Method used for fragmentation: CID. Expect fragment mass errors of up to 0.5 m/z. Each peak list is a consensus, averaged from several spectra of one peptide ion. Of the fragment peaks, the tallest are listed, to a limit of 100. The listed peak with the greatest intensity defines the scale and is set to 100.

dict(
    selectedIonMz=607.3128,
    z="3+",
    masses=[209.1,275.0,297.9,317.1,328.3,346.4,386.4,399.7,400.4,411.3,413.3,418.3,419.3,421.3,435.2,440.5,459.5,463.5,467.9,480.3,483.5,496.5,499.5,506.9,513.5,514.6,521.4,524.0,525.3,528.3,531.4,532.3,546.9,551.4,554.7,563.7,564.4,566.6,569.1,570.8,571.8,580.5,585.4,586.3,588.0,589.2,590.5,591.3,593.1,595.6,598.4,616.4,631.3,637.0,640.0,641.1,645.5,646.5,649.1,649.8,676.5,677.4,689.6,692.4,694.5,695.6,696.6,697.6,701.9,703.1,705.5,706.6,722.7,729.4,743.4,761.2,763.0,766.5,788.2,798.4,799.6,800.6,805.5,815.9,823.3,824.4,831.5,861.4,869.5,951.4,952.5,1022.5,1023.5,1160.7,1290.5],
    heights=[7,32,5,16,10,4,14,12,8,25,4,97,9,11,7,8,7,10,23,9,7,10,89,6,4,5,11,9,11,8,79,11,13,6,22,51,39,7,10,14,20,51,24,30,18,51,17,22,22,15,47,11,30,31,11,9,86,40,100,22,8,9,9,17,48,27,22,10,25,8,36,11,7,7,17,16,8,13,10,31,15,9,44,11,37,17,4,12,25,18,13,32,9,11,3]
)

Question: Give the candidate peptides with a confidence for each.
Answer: Q(-17.03)WLLHHAQEYLTAAR
Match confidence: very strong

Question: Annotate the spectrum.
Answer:
* 649.1 = y11++
* 418.3 = y4+
* 499.5 = b8++
* 645.5 = b10++
* 531.4 = y5+
* 563.7 = b9++
* 580.5 = y10++
* 694.5 = y6+
* 823.3 = y7+ or b14++
* 705.5 = y12++
* 1022.5 = y9+
* 798.4 = b6+
* 695.6 = y6+ 13C
* 869.5 = b7+
* 701.9 = b11++
* 411.3 = b3+
* 951.4 = y8+
* 317.1 = y3+
* 799.6 = b6+ 13C
* 952.5 = y8+ 13C
* 399.7 = b6++
* 532.3 = y5+ 13C
* 788.2 = b13++
* 419.3 = y4+ 13C
* 677.4 = y6-NH3+
* 1023.5 = y9+ 13C
* 676.5 = y6-H2O+
* 435.2 = b7++
* 513.5 = y5-H2O+

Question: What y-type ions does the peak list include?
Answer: y3, y4, y5, y6, y8, y9, y10, y11 and y12.

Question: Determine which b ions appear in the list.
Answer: b3, b6, b7, b8, b9, b10, b11 and b13.

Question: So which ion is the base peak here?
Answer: Identity of m/z 649.1: y11++ - the last 11 residues (HHAQEYLTAAR), charge 2+.

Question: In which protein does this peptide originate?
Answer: Enhancer of rudimentary homolog 1 (erh1, G2TRN4), residues 87 to 101.